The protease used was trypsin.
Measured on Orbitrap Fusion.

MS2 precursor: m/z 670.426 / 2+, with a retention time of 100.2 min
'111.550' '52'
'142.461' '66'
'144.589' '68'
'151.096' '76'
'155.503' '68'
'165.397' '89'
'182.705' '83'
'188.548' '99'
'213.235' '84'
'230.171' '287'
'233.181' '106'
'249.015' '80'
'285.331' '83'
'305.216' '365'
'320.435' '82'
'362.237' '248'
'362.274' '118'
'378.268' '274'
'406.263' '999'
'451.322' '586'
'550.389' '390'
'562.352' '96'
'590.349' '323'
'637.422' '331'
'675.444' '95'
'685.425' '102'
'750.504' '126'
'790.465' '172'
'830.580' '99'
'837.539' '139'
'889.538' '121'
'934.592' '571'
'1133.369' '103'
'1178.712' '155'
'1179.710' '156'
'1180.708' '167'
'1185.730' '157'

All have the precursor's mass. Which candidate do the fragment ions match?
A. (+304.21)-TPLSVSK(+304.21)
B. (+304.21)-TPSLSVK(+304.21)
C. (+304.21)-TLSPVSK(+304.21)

Option: B; peptide: (+304.21)-TPSLSVK(+304.21).

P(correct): 99%
Interpreted peaks:
- 451.322: y1
- 550.389: y2
- 637.422: y3
- 750.504: y4
- 837.539: y5
- 934.592: y6
- 406.263: b1
- 590.349: b3
- 790.465: b5
- 889.538: b6
- 685.425: b4-H2O
- 378.268: a1
- 562.352: a3
- 305.216: tag ion